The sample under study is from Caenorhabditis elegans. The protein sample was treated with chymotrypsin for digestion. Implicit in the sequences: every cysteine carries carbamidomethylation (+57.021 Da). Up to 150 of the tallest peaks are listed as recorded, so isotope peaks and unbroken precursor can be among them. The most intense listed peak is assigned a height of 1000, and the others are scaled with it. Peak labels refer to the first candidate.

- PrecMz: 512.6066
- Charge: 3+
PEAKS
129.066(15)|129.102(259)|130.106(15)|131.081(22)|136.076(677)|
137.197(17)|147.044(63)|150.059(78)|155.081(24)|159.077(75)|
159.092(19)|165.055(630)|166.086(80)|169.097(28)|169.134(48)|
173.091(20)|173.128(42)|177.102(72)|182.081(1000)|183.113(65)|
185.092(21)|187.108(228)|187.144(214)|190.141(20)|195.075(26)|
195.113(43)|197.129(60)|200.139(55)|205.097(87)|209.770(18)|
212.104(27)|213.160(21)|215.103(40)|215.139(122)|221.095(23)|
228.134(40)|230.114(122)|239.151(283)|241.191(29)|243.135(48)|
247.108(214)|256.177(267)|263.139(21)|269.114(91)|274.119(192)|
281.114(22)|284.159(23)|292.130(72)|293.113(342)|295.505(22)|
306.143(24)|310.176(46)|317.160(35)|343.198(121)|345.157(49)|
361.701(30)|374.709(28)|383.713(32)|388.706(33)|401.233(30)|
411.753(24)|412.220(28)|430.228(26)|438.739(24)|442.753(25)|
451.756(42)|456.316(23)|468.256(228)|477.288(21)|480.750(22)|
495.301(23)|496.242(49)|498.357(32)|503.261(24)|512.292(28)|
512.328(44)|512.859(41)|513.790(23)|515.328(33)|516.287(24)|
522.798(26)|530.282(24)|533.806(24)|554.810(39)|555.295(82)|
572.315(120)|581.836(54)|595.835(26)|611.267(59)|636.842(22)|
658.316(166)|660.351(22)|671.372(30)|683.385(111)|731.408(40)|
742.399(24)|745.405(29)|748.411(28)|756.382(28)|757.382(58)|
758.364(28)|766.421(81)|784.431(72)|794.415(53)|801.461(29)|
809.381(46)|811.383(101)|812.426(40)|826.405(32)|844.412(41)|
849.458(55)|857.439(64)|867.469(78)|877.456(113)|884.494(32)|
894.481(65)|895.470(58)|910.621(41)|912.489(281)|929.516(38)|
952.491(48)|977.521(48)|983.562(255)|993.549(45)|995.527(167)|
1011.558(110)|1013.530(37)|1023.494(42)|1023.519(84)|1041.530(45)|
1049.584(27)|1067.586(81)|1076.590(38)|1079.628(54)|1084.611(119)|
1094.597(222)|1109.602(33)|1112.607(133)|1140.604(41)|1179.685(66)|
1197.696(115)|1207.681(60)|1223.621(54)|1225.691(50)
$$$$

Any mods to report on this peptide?
None to report.

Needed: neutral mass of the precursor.
By the relation M = (m/z − 1.00728) × 3, M is 1534.798 Da.

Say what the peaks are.
* 182.081 = y(1)
* 256.177 = b(2)
* 468.256 = b(4)
* 683.385 = b(6)
* 784.431 = b(7)
* 912.489 = b(8)
* 1011.558 = b(9)
* 1112.607 = b(10)
* 1225.691 = b(11)
* 293.113 = y(2)-H2O
* 239.151 = b(2)-NH3
* 766.421 = b(7)-H2O
* 383.713 = b(7)-H2O²⁺
* 894.481 = b(8)-H2O
* 895.470 = b(8)-NH3
* 993.549 = b(9)-H2O
* 1094.597 = b(10)-H2O
* 1207.681 = b(11)-H2O
* 884.494 = a(8)
* 983.562 = a(9)
* 1084.611 = a(10)
* 1197.696 = a(11)
* 430.228 = int. TQVT
* 136.076 = Y immonium

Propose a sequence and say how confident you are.
* VRPDSKTQVTIEY [confident, 99%]

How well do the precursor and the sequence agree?
The m/z calculates to 512.6070, so the error is -0.7 ppm.

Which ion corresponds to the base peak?
Assignment for m/z 182.081: y(1), i.e. the last residue (Y), charge 1+.

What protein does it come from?
Probable S-adenosylmethionine synthase 3 (sams-3, P50305), residues 164 to 176; it is shared, with other genes numbering 2.